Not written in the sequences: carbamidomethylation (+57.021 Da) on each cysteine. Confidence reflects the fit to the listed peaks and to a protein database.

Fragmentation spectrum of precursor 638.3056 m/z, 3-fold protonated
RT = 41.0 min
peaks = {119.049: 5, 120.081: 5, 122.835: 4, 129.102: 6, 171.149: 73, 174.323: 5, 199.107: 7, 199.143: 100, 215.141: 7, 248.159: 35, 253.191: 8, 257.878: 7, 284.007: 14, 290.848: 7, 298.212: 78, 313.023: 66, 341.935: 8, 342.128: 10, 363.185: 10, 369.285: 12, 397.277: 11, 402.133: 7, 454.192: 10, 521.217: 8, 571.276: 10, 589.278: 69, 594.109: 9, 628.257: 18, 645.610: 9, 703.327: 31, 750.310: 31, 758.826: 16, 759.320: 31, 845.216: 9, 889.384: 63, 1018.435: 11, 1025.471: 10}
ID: VVVVPTEGNEGENPEDTK, 99%
Modifications: none
Mass error: -5.8 ppm
Protein match: Glucocorticoid modulatory element-binding protein 1 (GMEB1, Q9Y692)
Location: 13-30
Precursor neutral mass: 1911.895 Da
Order taken from the database: P5-N9, G11-E12, P14-E15, T17-K18
Identified fragments: 248.159 y2, 363.185 y3, 589.278 y5, 703.327 y6, 889.384 y8, 1018.435 y9, 758.826 y14^2+, 199.143 b2, 298.212 b3, 397.277 b4, 129.102 y1-H2O, 571.276 y5-H2O, 750.310 y14-NH3^2+, 171.149 a2, 369.285 a4, 199.107 int(PT), 342.128 int(PED), 628.257 int(PTEGNE)

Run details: Sample: Homo sapiens. Fragmentation | HCD.